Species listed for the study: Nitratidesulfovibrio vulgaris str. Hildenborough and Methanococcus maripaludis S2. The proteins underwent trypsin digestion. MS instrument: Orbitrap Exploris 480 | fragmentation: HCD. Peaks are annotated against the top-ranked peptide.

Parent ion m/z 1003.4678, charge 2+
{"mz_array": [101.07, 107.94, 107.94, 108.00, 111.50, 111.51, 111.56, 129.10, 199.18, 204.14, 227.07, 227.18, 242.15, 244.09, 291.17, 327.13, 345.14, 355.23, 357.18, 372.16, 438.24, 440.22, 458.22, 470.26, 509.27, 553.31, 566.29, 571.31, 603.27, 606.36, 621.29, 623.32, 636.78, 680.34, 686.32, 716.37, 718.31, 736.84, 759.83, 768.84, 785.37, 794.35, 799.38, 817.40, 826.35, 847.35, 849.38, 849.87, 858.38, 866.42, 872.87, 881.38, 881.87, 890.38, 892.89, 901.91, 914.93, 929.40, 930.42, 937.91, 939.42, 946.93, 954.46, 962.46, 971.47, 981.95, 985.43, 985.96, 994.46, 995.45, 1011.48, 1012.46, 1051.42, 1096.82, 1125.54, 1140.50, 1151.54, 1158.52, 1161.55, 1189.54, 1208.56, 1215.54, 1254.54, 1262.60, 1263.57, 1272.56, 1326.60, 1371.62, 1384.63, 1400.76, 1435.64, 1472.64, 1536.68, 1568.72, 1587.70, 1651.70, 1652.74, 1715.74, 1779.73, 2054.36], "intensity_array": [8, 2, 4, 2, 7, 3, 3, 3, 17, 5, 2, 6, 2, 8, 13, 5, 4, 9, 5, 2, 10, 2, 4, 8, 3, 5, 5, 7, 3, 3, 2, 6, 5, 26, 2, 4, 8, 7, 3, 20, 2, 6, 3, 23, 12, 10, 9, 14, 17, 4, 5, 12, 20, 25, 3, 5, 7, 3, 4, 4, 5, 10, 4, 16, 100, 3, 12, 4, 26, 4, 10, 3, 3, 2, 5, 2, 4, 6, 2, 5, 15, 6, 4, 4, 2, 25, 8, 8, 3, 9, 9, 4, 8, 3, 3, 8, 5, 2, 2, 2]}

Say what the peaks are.
mz,ion
204.14,y2
291.17,y3
438.24,y4
509.27,y5
566.29,y6
623.32,y7
680.34,y8
817.40,y9
954.46,y10
1011.48,y11
1158.52,y12
1215.54,y13
1272.56,y14
636.78,y14^2
1435.64,y15
718.31,y15^2
1536.68,y16
768.84,y16^2
1651.70,y17
826.35,y17^2
1779.73,y18
890.38,y18^2
946.93,y19^2
227.18,b2
355.23,b3
470.26,b4
571.31,b5
995.45,b9
1189.54,b11
1326.60,b12
1715.74,b17
858.38,b17^2
901.91,b18^2
930.42,b19^2
129.10,y1-18
799.38,y9-18
1140.50,y12-18
1151.54,y13-64
1208.56,y14-64
1254.54,y14-18
1371.62,y15-64
686.32,y15-64^2
736.84,y16-64^2
759.83,y16-18^2
1587.70,y17-64
794.35,y17-64^2
881.38,y18-18^2
881.87,y18-17^2
914.93,y19-64^2
937.91,y19-18^2
553.31,b5-18
716.37,b6-18
1125.54,b11-64
1262.60,b12-64
849.38,b17-18^2
849.87,b17-17^2
892.89,b18-18^2
199.18,a2
971.47,p-64^2
994.46,p-18^2
244.09,internal-QD
327.13,internal-QDT-18
345.14,internal-QDT
357.18,internal-IQD
101.07,imm(Q)

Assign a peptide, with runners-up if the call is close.
IIQDTYGGM(ox)GHHGGGAFSGK
Probability: 0.99

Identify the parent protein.
S-adenosylmethionine synthase (metK, Q729A3, Nitratidesulfovibrio vulgaris), residues 253 to 272.

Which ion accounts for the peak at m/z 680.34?
The peak at m/z 680.34 is the ion y8, which here means the last 8 residues (GGGAFSGK), charge 1+.